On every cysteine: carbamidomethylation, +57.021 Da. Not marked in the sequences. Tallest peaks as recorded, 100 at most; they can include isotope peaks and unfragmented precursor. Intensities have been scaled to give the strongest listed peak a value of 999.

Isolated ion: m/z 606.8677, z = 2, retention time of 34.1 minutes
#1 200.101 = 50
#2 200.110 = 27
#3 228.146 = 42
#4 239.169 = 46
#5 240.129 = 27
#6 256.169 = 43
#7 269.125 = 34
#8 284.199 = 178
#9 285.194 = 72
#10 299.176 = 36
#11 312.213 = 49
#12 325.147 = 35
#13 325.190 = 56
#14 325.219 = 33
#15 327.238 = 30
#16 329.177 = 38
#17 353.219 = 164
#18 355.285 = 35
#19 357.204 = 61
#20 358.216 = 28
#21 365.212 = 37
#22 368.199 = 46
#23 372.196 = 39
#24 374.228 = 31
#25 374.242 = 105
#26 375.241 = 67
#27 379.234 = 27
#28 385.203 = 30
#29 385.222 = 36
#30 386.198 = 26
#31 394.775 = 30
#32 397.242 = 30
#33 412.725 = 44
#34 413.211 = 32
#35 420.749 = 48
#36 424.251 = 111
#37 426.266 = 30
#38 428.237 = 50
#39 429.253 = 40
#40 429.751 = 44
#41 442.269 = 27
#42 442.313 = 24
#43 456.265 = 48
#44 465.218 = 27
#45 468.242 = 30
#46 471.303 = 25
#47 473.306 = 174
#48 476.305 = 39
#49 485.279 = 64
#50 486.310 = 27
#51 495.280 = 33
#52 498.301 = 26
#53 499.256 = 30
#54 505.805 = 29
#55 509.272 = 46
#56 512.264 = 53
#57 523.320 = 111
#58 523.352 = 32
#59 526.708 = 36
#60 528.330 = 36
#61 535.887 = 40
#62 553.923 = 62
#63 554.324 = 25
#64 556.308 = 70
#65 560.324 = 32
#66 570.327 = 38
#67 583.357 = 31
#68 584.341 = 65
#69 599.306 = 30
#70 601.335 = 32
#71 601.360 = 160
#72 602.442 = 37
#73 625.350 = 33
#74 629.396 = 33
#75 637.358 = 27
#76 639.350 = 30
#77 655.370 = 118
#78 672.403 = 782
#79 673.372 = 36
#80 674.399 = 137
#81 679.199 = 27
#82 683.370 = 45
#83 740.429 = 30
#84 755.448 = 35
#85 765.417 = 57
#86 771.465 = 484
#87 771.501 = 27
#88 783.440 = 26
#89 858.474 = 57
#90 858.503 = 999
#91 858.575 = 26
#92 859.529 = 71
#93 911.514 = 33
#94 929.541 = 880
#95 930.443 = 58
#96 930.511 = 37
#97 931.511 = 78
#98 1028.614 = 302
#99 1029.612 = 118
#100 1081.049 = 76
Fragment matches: 374.242 y3 +NLK, 473.306 y4 +V, 601.360 y5 +Q, 672.403 y6 +A, 771.465 y7 +V, 858.503 y8 +S, 429.751 y8^2, 929.541 y9 +A, 1028.614 y10 +V, 284.199 b3 +ALV, 442.269 b5 +AS, 740.429 b8 +VAQ, 584.341 y5-NH3, 655.370 y6-NH3, 420.749 y8-H2O^2, 911.514 y9-H2O, 456.265 y9-H2O^2, 505.805 y10-H2O^2, 424.251 b5-H2O, 523.320 b6-H2O, 200.101 int AQ, 413.211 int AQVN, 1029.612 y10 13C
Proposed peptides:
* ALVASVAQVNLK (prob. 0.99)
Modified residues: none | Calculated monoisotopic mass: 1211.7238 Da | Precursor mass error: -2.4 ppm | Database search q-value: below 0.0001 | Protein match: TonB-dependent receptor (CCNA_03023, A0A0H3CAJ6) | Location: 370-381 | Protein's organism: Caulobacter vibrioides | Order taken from the database: A1-L2, N10-K12

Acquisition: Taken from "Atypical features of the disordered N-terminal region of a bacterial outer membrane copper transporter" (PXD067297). The biological material was derived from Caulobacter vibrioides NA1000. Recorded for this sample: strain: NA1000; medium: PYE. Proteins were cut into peptides with trypsin. The measurements were made on timsTOF Pro.